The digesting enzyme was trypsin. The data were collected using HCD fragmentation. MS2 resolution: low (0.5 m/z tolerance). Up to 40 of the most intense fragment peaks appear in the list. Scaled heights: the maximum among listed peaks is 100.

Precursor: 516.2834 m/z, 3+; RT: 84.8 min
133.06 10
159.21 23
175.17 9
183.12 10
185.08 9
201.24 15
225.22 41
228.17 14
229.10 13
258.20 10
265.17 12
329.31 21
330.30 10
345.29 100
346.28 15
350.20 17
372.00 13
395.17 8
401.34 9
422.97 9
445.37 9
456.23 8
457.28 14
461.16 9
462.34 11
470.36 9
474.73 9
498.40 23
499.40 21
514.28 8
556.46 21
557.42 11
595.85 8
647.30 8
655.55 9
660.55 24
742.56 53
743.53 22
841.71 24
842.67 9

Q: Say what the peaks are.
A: y1 at 175.17, y3 at 329.31, y4 at 457.28, y5 at 556.46, y6 at 655.55, y7 at 742.56, y7++ at 372.00, y8 at 841.71, y9++ at 514.28, y10++ at 595.85, y11++ at 660.55, b3 at 228.17, imm(W) at 159.21, y7 isotope at 743.53, y8 isotope at 842.67

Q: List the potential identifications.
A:
* GAVEYWVSVVKPGR: high, 99%